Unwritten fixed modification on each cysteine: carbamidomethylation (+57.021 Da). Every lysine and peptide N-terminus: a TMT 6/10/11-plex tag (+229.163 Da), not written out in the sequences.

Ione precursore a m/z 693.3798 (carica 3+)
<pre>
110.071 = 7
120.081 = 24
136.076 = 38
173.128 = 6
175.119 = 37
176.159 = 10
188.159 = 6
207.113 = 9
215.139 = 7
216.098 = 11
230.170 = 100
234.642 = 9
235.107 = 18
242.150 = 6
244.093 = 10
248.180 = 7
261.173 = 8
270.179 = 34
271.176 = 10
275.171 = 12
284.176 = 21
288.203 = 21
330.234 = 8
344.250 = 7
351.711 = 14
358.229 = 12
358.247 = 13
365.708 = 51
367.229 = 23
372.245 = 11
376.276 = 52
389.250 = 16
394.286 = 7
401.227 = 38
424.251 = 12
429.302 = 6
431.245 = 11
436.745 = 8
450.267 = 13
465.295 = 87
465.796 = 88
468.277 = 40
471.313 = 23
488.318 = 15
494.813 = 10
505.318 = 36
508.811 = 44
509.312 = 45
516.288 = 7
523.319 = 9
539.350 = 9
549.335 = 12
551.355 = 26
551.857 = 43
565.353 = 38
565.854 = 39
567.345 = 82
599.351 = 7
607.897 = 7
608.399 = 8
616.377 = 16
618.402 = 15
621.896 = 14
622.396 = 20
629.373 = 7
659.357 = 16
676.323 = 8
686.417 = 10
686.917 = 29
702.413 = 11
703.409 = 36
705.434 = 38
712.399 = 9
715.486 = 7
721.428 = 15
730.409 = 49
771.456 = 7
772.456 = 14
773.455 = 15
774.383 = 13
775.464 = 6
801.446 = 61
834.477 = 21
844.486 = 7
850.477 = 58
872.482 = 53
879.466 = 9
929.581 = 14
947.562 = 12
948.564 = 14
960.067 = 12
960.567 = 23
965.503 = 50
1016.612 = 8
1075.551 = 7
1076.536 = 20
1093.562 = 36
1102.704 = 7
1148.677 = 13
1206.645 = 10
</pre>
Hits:
  HTVYAALQDFSQVTLR - secure, 99%
Modified residues: only the fixed ones | Elemental formula: C91[13C]4H149N24[15N]O27 | Monoisotopic mass: 2077.1159 Da | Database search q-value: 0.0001 | Observed mass: 2077.118 Da | Residues the ladder does not order: none
Peak identities: 175.12 -> y1, 288.20 -> y2, 389.25 -> y3, 488.32 -> y4, 616.38 -> y5, 703.41 -> y6, 850.48 -> y7, 965.50 -> y8, 1093.56 -> y9, 1206.65 -> y10, 367.23 -> b1, 468.28 -> b2, 234.64 -> b2²⁺, 567.35 -> b3, 284.18 -> b3²⁺, 730.41 -> b4, 365.71 -> b4²⁺, 801.45 -> b5, 401.23 -> b5²⁺, 872.48 -> b6, 436.75 -> b6²⁺, 271.18 -> y2-NH3, 599.35 -> y5-NH3, 1075.55 -> y9-H2O, 1076.54 -> y9-NH3, 450.27 -> b2-H2O, 549.34 -> b3-H2O, 275.17 -> b3-H2O²⁺, 712.40 -> b4-H2O, 539.35 -> a3, 702.41 -> a4, 773.46 -> a5, 844.49 -> a6, 207.11 -> int. YA-CO, 215.14 -> int. TL, 216.10 -> int. SQ, 235.11 -> int. YA, 242.15 -> int. LQ, 244.09 -> int. QD, 110.07 -> imm. H, 120.08 -> imm. F, 136.08 -> imm. Y, 230.17 -> cleaved tag
Probable second peptide in the scan: QKVDSLLESLEK, charge 3, m/z 692.76; its peaks: 376.28 -> y1, 505.32 -> y2, 618.40 -> y3, 705.43 -> y4, 715.49 -> b2, 834.48 -> y5, 929.58 -> b4, 947.56 -> y6, 1016.61 -> b5

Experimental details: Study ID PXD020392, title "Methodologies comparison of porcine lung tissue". The sample is from Sus scrofa domesticus. Conditions of this sample: material: lung tissue; tmt mix: control and hydrogen sulfide inhalation lung samples; fraction: fraction 4. The proteins were cleaved with trypsin. Acquisition details: instrument Orbitrap Fusion Lumos, fragmentation HCD.